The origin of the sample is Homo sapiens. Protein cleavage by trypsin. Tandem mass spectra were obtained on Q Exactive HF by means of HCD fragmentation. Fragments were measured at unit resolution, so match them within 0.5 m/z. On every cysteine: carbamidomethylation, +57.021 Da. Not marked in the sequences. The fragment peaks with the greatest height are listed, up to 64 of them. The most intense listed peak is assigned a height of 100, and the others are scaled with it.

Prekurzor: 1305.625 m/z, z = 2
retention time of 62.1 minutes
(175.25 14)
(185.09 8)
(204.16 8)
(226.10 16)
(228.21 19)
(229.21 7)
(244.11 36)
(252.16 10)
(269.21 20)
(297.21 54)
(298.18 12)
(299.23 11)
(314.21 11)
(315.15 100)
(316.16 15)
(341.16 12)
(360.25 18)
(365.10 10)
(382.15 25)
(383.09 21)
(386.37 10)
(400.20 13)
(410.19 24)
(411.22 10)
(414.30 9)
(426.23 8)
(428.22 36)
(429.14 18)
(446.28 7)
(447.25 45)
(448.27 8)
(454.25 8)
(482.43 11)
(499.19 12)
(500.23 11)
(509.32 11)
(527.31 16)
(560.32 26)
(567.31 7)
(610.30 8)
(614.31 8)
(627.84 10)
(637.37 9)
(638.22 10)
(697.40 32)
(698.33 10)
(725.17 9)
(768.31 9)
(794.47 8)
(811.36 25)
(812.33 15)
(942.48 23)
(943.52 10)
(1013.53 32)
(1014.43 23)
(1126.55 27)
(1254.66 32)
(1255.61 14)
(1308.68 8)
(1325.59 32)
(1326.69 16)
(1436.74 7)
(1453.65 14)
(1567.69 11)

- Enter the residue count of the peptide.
  It contains 24 residues.

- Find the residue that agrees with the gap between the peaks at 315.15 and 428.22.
  The gap amounts to 113.07; the matching residue is leucine or isoleucine (L/I) at residue mass 113.08.

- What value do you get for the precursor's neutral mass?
  The neutral mass is 2609.235 Da, from (m/z − 1.00728) × 2.

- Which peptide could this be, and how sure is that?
  #1 ENALVQMADANQAQLAMNHLSGQR	99%

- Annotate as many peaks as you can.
  315.15 b3; 297.21 b3-H2O; 447.25 y4; 428.22 b4; 244.11 b2; 1325.59 y12; 697.40 y6; 1254.66 y11; 1013.53 y9; 1126.55 y10; 560.32 y5; 811.36 y7; 410.19 b4-H2O; 942.48 y8; 1014.43 y9 13C; 360.25 y3; 527.31 b5; 226.10 b2-H2O; 1326.69 y12 13C; 812.33 y7 13C; 1453.65 y13; 175.25 y1; 1255.61 y11 13C; 400.20 a4; 509.32 b5-H2O; 1567.69 y14; 698.33 y6 13C; 943.52 y8 13C; 637.37 b6-H2O; 768.31 b7-H2O; 448.27 y4 13C; 1308.68 y12-NH3; 794.47 y7-NH3; 1436.74 y13-NH3

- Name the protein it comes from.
  Polypyrimidine tract-binding protein 3 (PTBP3, O95758), residues 396 to 419.

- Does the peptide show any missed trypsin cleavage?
  No.

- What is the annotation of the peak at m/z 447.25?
  What appears at m/z 447.25 is y4, namely the last 4 residues (SGQR), charge 1+.